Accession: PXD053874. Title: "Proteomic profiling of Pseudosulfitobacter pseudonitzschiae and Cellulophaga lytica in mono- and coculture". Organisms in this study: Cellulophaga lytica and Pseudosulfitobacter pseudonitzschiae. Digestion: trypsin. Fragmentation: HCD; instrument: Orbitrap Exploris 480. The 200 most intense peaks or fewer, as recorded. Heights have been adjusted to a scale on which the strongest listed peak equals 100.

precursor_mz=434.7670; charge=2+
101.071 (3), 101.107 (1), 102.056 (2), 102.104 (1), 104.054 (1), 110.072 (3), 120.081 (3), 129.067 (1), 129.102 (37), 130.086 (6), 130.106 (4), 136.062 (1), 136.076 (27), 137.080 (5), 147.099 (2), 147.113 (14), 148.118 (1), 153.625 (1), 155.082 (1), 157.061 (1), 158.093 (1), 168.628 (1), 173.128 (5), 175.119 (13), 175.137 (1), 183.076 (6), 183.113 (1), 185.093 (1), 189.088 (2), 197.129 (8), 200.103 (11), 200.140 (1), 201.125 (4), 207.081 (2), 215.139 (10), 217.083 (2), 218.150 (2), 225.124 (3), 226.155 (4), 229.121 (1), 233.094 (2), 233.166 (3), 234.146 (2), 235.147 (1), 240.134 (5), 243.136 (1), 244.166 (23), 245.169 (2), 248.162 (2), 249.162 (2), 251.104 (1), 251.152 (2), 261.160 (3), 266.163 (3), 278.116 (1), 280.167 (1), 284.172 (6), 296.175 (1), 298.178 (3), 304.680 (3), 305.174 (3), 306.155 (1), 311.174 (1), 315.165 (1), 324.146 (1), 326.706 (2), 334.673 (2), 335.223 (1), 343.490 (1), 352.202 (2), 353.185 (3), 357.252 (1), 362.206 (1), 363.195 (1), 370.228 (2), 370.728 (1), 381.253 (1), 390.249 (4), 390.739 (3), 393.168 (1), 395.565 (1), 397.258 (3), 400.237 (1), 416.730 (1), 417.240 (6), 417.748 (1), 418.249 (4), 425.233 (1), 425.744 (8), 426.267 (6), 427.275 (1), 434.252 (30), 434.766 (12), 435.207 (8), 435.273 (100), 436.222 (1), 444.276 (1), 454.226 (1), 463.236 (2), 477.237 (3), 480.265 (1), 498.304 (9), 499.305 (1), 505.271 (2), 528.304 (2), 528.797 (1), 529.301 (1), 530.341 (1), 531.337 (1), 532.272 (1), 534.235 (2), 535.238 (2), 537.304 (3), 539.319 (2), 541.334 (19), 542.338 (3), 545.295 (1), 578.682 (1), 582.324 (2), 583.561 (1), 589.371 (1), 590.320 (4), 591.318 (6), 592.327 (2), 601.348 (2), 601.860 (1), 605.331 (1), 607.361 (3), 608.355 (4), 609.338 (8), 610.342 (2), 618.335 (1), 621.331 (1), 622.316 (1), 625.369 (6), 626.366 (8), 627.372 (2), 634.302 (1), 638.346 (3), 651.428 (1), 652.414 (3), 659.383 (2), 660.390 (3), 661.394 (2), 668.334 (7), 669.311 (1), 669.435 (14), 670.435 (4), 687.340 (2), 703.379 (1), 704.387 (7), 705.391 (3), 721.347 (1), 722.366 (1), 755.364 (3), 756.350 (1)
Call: AQKPSIPK
Reliability: 0.98
Other contenders: none
Monoisotopic mass: 867.5178 Da
Error: +1.9 ppm
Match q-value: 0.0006
Source protein: Histidine--tRNA ligase (hisS, F0RHN2)
Location: 2-9
Organism: Cellulophaga lytica
Order not fixed by the main ion series: A1-Q2, P4-S5
Identified fragments: 129.10 y1-H2O, 244.17 y2, 541.33 y5, 669.44 y6, 147.11 y1, 434.77 precursor++, 200.10 b2, 426.27 y4-H2O, 183.08 b2-NH3, 130.09 y1-NH3, 625.37 b6, 226.16 y2-H2O, 130.11 y1-H2O isotope, 670.44 y6 isotope, 101.07 imm. Q, 298.18 int PSI, 390.74 y7-NH3++, 542.34 y5 isotope, 607.36 b6-H2O, 326.71 y6-NH3++, 245.17 y2 isotope, 335.22 y6++, 280.17 int PSI-H2O, 101.11 imm. K, 148.12 y1 isotope, 311.17 b3-NH3, 357.25 y3